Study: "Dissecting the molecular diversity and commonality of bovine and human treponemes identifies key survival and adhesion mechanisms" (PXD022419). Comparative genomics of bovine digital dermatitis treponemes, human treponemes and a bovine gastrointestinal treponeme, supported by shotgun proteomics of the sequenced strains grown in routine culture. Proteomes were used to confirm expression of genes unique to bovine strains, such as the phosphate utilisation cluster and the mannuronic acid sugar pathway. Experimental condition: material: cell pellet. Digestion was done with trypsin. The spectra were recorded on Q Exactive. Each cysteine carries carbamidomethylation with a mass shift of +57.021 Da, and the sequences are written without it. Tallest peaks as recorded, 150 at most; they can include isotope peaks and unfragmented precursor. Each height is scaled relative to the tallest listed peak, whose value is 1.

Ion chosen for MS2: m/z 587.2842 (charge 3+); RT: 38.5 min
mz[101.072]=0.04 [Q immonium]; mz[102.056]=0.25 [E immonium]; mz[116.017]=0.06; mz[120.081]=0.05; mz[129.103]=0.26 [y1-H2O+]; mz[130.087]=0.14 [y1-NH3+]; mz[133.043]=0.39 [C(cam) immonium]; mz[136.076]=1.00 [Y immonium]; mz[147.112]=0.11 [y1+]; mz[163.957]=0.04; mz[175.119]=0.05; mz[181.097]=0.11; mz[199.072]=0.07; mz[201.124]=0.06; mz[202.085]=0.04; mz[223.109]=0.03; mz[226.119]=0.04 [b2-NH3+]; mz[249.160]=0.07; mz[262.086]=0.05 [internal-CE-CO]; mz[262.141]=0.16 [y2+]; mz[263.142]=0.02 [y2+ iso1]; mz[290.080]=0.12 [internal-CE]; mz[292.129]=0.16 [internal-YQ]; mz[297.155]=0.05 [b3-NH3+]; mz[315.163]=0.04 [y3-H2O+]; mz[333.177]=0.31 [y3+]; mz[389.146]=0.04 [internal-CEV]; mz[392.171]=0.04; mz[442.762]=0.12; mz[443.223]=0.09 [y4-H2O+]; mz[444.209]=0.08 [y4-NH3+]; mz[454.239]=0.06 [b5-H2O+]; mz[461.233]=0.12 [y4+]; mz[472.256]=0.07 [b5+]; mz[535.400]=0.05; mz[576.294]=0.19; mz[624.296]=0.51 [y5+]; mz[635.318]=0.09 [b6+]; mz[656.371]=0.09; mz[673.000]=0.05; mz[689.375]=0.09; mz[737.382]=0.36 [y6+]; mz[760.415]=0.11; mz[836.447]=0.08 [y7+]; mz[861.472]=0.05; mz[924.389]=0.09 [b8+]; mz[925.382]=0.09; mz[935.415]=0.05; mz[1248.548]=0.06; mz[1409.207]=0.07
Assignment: KNAASYCEVIYQADK
Assignment confidence: secure, 99%
Chemical formula: C76H118N20O26S
Calculated monoisotopic mass: 1758.8247 Da
Mass error: +3.5 ppm
Bonds covered: 9 of 14
From protein: Uncharacterized protein (HMPREF9195_00560, A0AA87NNN3)